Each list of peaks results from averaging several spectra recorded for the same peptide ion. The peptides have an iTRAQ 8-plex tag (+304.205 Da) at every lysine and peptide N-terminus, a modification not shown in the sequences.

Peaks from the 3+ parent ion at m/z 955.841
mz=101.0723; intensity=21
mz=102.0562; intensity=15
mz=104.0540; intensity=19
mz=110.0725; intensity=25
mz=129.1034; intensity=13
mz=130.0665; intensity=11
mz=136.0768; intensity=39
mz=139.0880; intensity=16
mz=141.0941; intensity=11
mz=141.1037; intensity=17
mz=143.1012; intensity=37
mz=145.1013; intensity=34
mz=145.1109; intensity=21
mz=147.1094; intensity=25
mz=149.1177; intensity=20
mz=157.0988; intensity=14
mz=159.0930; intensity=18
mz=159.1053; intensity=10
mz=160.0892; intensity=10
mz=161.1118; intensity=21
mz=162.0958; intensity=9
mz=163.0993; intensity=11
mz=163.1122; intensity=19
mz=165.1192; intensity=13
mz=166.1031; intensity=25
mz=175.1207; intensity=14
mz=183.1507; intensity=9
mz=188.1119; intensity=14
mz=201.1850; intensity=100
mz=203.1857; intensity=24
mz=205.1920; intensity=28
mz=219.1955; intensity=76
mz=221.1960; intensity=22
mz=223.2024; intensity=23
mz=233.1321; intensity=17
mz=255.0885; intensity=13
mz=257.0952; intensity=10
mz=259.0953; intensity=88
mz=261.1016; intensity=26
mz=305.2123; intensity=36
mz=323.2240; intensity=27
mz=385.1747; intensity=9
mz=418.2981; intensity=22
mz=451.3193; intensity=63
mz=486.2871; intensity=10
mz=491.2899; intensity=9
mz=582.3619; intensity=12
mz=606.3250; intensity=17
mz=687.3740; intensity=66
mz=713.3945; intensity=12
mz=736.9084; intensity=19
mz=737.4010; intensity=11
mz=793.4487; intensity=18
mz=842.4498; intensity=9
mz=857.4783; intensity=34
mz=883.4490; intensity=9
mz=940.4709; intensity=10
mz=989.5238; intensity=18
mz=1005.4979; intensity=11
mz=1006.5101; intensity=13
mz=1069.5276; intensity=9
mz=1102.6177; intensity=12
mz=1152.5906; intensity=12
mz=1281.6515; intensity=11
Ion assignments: 451.3193 = y1 +K | 582.3619 = y2 +M | 713.3945 = y3 +M | 842.4498 = y4 +E | 989.5238 = y5 +F | 1152.5906 = y6 +Y | 491.2899 = b1 +W | 606.3250 = b2 +D | 687.3740 = b6++ | 736.9084 = b7++ +V | 793.4487 = b8++ +L | 857.4783 = b9++ +Q | 101.0723 = immonium Q | 102.0562 = immonium E | 104.0540 = immonium M | 136.0768 = immonium Y | 159.0930 = immonium W | 305.2123 = intact tag | 737.4010 = b7++ isotope
Putative IDs:
  WDKGYDVLQYFEMMK, 0.99
Mods: only the fixed ones
Elemental formula: C112[13C]21H201N28[15N]3O34S2
Monoisotopic mass: 2864.5009 Da
Protein: Formate dehydrogenase-O major subunit (fdoG, P32176)
Position in protein: 531-545
Residues the ladder does not order: K3-D6

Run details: Sample organism: Escherichia coli. Ions fragmented via HCD.